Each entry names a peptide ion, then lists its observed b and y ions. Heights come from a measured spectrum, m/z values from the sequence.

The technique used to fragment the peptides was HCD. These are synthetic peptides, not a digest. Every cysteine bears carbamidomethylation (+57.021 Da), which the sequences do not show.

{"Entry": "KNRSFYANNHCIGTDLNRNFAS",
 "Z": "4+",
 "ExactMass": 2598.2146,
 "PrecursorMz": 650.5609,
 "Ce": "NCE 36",
 "mzs": [106.050,177.087,317.177,398.709,399.246,411.535,434.227,464.879,491.249,502.574,521.581,540.251,548.270,555.263,593.606,594.299,604.307,616.800,631.300,633.347,684.322,696.815,708.342,721.348,753.357,759.363,781.868,796.410,808.386,821.426,824.380,832.392,889.905,936.453,946.447,981.490,1037.501,1094.522,1095.533,1138.541,1207.607],
 "intensities": [0.684,0.233,0.036,0.057,0.020,0.161,0.051,0.310,0.099,0.058,0.052,0.090,0.232,0.024,0.073,0.424,0.063,0.691,0.029,0.067,0.055,0.564,0.390,0.253,0.401,1.000,0.158,0.059,0.292,0.149,0.034,0.203,0.269,0.084,0.039,0.088,0.033,0.107,0.212,0.043,0.041],
 "ion": ["y1","y2","b5^2","b6^2","b3","b10^3","b7^2","b11^3","b8^2","b12^3","b13^3","y14^3","b9^2","b14^3","b15^3","y5","y11^2","b10^2","b16^3","b5","y12^2","b11^2","y6","b18^3","b12^2","b19^3","b13^2","b6","b20^3","y7","y21^3","b14^2","b15^2","y8","b16^2","b8","y9","y10","b9","b19^2","y11"]}

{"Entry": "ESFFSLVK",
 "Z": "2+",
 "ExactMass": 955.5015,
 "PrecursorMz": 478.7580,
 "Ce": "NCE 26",
 "mzs": [147.113,217.082,246.181,297.186,359.265,370.721,446.297,593.366,740.434,827.466],
 "intensities": [0.291,0.056,0.223,0.038,0.160,0.164,1.000,0.801,0.355,0.092],
 "ion": ["y1","b2","y2","y5^2","y3","y6^2","y4","y5","y6","y7"]}

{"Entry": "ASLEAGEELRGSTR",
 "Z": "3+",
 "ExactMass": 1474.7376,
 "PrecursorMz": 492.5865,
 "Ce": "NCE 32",
 "mzs": [159.076,175.119,272.160,276.167,288.664,345.206,363.199,401.203,409.728,420.220,472.240,474.249,502.760,529.262,538.278,557.280,602.799,651.320,659.341,689.405,702.857],
 "intensities": [0.076,0.037,0.015,0.005,0.004,0.070,0.004,0.015,0.056,0.033,0.007,0.022,0.323,0.018,0.962,0.001,1.000,0.003,0.379,0.003,0.130],
 "ion": ["b2","y1","b3","y2","y5^2","y6^2","y3","b4","y7^2","y4","b5","y8^2","y9^2","b6","y10^2","b11^2","y11^2","b13^2","y12^2","y6","y13^2"]}

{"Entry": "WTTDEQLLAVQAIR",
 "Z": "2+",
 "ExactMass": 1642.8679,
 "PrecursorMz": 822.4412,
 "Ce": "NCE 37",
 "mzs": [175.119,288.134,288.203,359.240,389.182,487.299,504.209,586.367,633.251,657.404,761.310,770.488,874.394,883.572,1011.631,1140.674,1255.700,1356.748,1457.796],
 "intensities": [0.412,0.161,0.087,0.182,0.014,0.358,0.052,0.410,0.037,0.973,0.015,1.000,0.013,0.662,0.456,0.343,0.243,0.395,0.157],
 "ion": ["y1","b2","y2","y3","b3","y4","b4","y5","b5","y6","b6","y7","b7","y8","y9","y10","y11","y12","y13"]}